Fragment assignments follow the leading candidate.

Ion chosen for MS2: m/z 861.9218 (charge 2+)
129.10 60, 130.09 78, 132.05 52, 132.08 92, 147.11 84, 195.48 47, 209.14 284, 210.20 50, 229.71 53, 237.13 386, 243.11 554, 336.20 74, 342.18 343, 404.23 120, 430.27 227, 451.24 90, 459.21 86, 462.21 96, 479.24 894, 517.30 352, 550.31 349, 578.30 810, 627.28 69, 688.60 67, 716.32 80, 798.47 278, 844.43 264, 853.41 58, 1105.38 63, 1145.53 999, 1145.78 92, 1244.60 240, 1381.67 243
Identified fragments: y1 147.11, y4 430.27, y5 517.30, y11 1145.53, y12 1244.60, y13 1381.67, b2 243.11, b3 342.18, b4 479.24, b5 578.30, y1-H2O 129.10, y1-NH3 130.09, b4-NH3 462.21, a4 451.24, a5 550.31, prec-NH3(2+) 853.41, int. VH-CO 209.14, int. VH 237.13, int. VHV 336.20
Peptide candidates:
- NQVHVPDAETDSPSVK, very likely
Modifications: none
Formula: C72H115N21O28
Error: +4.1 ppm
Matched intensity: 81%
Protein match: Uncharacterized protein (TRIADDRAFT_25019, B3RXU7)
Stretches of unproven order: N1-Q2, P6-D11, P13-V15

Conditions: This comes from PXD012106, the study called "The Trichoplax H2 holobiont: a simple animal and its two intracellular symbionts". Species: Trichoplax sp. H2. Conditions of this sample: material: whole animals. Proteins were digested with trypsin. The instrument was Q Exactive, and the fragmentation method was HCD.